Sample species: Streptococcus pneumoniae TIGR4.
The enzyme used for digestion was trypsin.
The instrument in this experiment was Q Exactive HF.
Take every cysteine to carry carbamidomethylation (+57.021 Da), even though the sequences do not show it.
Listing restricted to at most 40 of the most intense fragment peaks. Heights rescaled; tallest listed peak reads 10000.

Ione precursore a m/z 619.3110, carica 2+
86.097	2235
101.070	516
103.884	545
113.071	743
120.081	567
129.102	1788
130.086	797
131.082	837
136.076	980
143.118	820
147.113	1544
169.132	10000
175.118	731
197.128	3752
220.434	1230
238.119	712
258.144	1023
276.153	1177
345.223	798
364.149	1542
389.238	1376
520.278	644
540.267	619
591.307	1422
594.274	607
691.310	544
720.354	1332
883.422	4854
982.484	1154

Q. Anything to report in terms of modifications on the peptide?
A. No modifications to list.

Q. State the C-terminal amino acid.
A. Residue: lysine (K).

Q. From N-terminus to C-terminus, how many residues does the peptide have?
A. Peptide length = 11 residues.

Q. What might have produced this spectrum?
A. GTPVYEAMLEK
Confidence: very strong, 99%

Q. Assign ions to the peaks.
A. 86.097 imm. L/I; 129.102 y1-H2O; 130.086 y1-NH3; 131.082 a2; 136.076 imm. Y; 147.113 y1; 169.132 int PV-CO; 197.128 int PV; 238.119 b3-H2O; 258.144 y2-H2O; 276.153 y2; 364.149 int YEA; 389.238 y3; 520.278 y4; 540.267 y9++; 591.307 y5; 691.310 int PVYEAM; 720.354 y6; 883.422 y7; 982.484 y8

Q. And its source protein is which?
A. Voltage-gated chloride channel family protein (SP_1157, A0A0H2UQ16), residues 426 to 436.

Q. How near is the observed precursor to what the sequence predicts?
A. Calculated m/z 619.3103 implies an error of +1.1 ppm.